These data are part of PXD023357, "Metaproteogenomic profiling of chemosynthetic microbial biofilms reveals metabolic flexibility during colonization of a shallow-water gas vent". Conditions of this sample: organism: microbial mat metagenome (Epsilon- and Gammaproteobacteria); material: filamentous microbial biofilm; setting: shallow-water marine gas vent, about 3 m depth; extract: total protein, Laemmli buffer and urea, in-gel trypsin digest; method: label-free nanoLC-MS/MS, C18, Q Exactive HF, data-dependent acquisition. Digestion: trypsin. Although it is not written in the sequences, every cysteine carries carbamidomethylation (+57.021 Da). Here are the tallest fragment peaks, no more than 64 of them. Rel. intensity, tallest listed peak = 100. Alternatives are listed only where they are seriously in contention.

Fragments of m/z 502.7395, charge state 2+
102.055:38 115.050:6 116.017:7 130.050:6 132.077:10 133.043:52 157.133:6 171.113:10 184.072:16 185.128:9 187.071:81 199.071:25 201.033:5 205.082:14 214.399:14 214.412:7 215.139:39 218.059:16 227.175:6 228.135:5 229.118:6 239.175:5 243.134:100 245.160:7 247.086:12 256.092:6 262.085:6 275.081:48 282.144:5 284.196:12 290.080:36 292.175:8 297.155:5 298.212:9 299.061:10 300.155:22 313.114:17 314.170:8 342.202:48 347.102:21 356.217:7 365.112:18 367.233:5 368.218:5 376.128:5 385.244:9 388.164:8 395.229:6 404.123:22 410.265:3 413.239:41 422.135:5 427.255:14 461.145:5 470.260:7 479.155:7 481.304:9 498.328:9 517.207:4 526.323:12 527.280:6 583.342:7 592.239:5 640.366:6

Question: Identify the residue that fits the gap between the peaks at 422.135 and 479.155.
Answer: The match is glycine (G): gap 57.020, residue mass 57.021.

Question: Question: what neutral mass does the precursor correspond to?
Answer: In daltons, 1003.464, from (m/z − 1.00728) × 2.

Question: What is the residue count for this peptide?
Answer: 10 amino acid residues.

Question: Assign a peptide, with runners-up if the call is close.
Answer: LEVALGGCEG (prob. 99%)

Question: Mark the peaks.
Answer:
243.134  b2
187.071  y2-H2O
133.043  imm(C(cam))
275.081  int GGC
342.202  b3
413.239  b4
215.139  a2
102.055  imm(E)
290.080  int CE
404.123  y4-H2O
300.155  int EVA
347.102  y3-H2O
365.112  y3
218.059  int GC
205.082  y2
284.196  int VAL
526.323  b5
171.113  int VA
385.244  a4
498.328  a5
185.128  int AL
388.164  int LGGC
479.155  y5
583.342  b6
157.133  int AL-CO
262.085  int CE-CO
395.229  b4-H2O
115.050  int GG
640.366  b7
229.118  int EV
461.145  y5-H2O
592.239  y6
282.144  int EVA-H2O
228.135  int LGG
422.135  y4

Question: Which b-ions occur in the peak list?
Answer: b2, b3, b4, b5, b6 and b7.

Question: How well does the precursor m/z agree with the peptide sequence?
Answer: The m/z should be 502.7395 in theory, so the error is 0.0 ppm.

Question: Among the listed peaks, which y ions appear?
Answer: y2, y3, y4, y5 and y6.

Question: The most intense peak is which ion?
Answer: m/z 243.134 represents b2, namely the first 2 residues (LE), charge 1+.